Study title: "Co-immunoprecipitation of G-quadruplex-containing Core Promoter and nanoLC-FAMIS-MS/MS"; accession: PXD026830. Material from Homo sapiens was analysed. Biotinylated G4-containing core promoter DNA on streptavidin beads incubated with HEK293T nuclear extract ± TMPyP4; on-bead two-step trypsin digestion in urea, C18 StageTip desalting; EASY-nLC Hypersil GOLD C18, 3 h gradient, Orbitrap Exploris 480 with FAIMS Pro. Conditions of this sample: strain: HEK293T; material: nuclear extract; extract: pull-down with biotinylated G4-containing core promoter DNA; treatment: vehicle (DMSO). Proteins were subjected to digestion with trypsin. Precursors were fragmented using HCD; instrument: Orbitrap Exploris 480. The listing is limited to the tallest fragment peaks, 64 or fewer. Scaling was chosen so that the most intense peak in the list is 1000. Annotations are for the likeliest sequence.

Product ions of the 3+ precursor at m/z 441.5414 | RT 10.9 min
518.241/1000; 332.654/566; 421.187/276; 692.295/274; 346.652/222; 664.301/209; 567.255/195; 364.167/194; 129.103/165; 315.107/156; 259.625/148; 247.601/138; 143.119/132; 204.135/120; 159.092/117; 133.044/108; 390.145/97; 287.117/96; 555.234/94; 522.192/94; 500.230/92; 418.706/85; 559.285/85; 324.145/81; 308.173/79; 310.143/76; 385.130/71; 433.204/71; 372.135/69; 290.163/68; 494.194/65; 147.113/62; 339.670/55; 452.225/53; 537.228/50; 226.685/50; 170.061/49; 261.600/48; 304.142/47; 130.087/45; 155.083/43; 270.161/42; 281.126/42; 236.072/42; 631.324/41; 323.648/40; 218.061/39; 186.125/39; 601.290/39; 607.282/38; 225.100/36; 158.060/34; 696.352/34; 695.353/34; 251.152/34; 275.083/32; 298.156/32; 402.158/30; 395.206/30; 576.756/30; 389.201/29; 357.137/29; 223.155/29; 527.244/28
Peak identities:
147.113: y1
204.135: y2
364.167: y3
421.187: y4
518.241: y5
259.625: y5++
631.324: y6
576.756: y10++
308.173: b3
395.206: b4
555.234: b5
692.295: b6
346.652: b6++
129.103: y1-H2O
130.087: y1-NH3
186.125: y2-H2O
290.163: b3-H2O
537.228: b5-H2O
143.119: a2
527.244: a5
664.301: a6
155.083: int(PG)
218.061: int(GC(+57.02))
223.155: int(LH-CO)
225.100: int(HS)
251.152: int(LH)
275.083: int(GC(+57.02)G)
372.135: int(PGC(+57.02)G)
385.130: int(HSC(+57.02))
522.192: int(HSC(+57.02)H)
133.044: imm C(cam)
Top candidate: GLHSC(+57.02)HIPGC(+57.02)GK
Confidence: firm, 99%
Modifications: carbamidomethylation on C5 and carbamidomethylation on C10; Chemical formula: C54H87N19O16S2; Calculated monoisotopic mass: 1321.6020 Da; Bonds covered: 10 of 11; Measured neutral mass: 1321.602 Da